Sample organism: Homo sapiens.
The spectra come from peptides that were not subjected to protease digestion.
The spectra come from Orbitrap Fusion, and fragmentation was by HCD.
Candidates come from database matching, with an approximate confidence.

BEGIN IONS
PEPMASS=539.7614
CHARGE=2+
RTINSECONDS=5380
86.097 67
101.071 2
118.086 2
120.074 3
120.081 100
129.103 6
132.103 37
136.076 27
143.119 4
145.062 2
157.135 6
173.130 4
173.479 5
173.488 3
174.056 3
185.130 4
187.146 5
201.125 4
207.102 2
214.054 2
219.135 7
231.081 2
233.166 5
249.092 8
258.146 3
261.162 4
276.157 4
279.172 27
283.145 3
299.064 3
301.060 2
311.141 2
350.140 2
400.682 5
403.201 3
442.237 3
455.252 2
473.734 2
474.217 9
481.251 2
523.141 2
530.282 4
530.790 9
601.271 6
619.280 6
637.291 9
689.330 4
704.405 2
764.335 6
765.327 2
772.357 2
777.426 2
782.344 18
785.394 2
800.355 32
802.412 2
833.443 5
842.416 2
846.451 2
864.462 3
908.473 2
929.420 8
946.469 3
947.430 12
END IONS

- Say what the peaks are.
  m/z 132.103: y1
m/z 279.172: y2
m/z 442.237: y3
m/z 249.092: b2
m/z 350.140: b3
m/z 637.291: b6
m/z 800.355: b7
m/z 947.430: b8
m/z 261.162: y2-H2O
m/z 231.081: b2-H2O
m/z 619.280: b6-H2O
m/z 782.344: b7-H2O
m/z 929.420: b8-H2O
m/z 772.357: a7
m/z 173.130: int SL-CO
m/z 201.125: int SL
m/z 283.145: int YF-CO
m/z 311.141: int YF
m/z 86.097: L/I immonium
m/z 120.081: F immonium
m/z 136.076: Y immonium

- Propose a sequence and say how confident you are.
  TM[Oxidation]TSSLYFI
Assignment confidence: 99%
Other possibilities: none found